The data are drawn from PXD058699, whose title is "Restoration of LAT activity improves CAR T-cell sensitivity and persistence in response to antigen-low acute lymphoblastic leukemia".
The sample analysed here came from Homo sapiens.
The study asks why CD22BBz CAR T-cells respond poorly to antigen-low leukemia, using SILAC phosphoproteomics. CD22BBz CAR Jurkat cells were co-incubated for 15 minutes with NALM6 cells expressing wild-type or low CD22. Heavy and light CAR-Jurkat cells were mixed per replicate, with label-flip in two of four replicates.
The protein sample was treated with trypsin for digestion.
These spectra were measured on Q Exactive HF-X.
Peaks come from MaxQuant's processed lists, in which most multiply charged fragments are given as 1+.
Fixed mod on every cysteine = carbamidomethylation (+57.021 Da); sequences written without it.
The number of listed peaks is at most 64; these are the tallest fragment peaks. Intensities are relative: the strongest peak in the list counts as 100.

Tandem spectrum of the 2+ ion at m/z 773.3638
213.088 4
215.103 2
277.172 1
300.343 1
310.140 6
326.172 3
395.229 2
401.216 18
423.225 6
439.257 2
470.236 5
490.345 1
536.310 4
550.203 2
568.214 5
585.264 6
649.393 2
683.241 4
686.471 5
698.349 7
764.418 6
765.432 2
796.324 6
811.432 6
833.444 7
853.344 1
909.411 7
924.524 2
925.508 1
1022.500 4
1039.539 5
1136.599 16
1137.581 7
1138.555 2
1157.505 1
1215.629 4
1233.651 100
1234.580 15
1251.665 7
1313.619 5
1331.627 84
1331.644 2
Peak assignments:
- y(3) +PER, 401.216
- y(4) +S[Phospho], 568.214
- y(5) +D, 683.241
- y(6) +L, 796.324
- y(7) +L, 909.411
- y(8) +I, 1022.500
- y(10) +PD, 1234.580
- y(11) +P, 1331.627
- b(2) +DV, 215.103
- y(4)-H3PO4, 470.236
- y(4)-H2O, 550.203
- y(5)-H3PO4, 585.264
- y(6)-H3PO4, 698.349
- y(7)-H3PO4, 811.432
- y(8)-H3PO4, 924.524
- y(9)-H3PO4, 1039.539
- y(10)-H3PO4, 1136.599
- y(11)-H3PO4, 1233.651
- y(11)-H2O, 1313.619
- PD internal, 213.088
- PPD internal, 310.140
- PDI internal, 326.172
- PPDI internal, 423.225
- PDIL internal, 439.257
- PPDIL internal, 536.310
- PPDILL internal, 649.393
Proposed sequence: DVPPDILLDS[Phospho]PER
Reliability: very strong, 99%
PTMs: phosphorylation on S10 | Precursor mass error: +0.4 ppm | Cleavages seen: 8 of 12 | Protein: Nipped-B-like protein (NIPBL, Q6KC79) | Location: 309-321 | Measured neutral mass: 1544.713 Da